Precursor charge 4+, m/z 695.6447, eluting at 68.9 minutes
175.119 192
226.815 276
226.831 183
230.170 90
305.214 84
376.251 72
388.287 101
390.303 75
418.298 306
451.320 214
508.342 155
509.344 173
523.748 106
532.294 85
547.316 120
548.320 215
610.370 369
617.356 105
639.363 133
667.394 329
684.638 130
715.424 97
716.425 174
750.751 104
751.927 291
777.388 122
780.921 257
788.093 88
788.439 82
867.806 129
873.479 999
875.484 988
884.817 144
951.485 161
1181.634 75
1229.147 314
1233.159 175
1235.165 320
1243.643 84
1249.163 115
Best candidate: (tmtpro)-IPNYRDLTPADEQK(tmtpro)LLER
Confidence: 90%
Formula: C111[13C]14H205N29[15N]4O37
Calculated monoisotopic mass: 2778.5525 Da
Mass error: -1.0 ppm
Share of listed intensity explained: 26%
Bond coverage: 7 of 17
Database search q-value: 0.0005
From protein: Dys protein (dys, Q6MKN9)
Species: Bdellovibrio bacteriovorus
Precursor neutral mass: 2778.550 Da
What each peak is: 610.370 (y7++), 418.298 (b1+), 751.927 (y10++), 780.921 (b11++), 175.119 (y1+), 639.363 (b8++), 750.751 (b14+++), 788.093 (y17+++), 532.294 (b6++), 305.214 (whole tag), 788.439 (b15+++), 1181.634 (y17++), 390.303 (a1+)

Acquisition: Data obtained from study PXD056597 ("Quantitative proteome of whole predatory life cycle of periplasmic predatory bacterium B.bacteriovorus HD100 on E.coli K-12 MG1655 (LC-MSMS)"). Material from Bdellovibrio bacteriovorus HD100 was analysed. Conditions of this sample: strain: HD100 and K-12 MG1655; material: cell pellet; genotype: wild type; medium: Ca/HEPES buffer. Peptides were generated by digestion with trypsin. The data come from Orbitrap Fusion Lumos.